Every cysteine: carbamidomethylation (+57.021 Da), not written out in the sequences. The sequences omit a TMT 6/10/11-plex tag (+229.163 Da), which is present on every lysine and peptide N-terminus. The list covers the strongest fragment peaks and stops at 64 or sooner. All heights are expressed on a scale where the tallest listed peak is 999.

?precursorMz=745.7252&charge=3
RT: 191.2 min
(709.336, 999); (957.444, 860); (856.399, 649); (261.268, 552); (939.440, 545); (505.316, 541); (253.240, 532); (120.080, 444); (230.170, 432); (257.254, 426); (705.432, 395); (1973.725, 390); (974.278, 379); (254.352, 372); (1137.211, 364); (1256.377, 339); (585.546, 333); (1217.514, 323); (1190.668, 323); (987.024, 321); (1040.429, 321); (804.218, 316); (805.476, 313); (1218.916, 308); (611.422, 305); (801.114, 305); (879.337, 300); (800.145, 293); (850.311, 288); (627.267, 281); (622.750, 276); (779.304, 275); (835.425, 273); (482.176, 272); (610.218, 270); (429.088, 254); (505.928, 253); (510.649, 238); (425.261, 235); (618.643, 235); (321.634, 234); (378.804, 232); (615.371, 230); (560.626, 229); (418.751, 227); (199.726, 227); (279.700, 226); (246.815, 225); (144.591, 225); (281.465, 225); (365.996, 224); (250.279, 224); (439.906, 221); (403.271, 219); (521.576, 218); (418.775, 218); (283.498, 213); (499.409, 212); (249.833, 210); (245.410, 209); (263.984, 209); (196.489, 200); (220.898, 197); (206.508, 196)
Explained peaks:
120.080  Imm-F
230.170  cleaved tag
505.316  y2+
705.432  y4+
709.336  b4+
856.399  b5+
939.440  b6-H2O+
957.444  b6+
Suggested sequence: NDYSFTPSEFLSLEK (fairly high)
Modified residues: only the fixed ones; Molecular formula: C97[13C]8H157N19[15N]2O32; Theoretical neutral mass: 2234.1513 Da; Precursor error: +1.1 ppm; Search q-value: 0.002; Taxon: Mytilus galloprovincialis; Precursor neutral mass: 2234.154 Da

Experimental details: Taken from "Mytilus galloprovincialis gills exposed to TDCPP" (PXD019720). The sample was taken from Mytilus galloprovincialis. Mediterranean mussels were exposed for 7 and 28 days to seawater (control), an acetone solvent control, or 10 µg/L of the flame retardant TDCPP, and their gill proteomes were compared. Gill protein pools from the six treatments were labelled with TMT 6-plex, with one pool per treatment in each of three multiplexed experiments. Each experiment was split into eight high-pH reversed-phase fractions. Sample details: run type: fraction series; material: gills; mixed conditions: control, solvent control (acetone) and TDCPP 10 µg/L at 7 and 28 days; extract: high pH reversed-phase peptide fraction; fraction: fraction 5. Enzyme used for proteolysis: trypsin. Mass spectrometer used: LTQ Orbitrap Elite.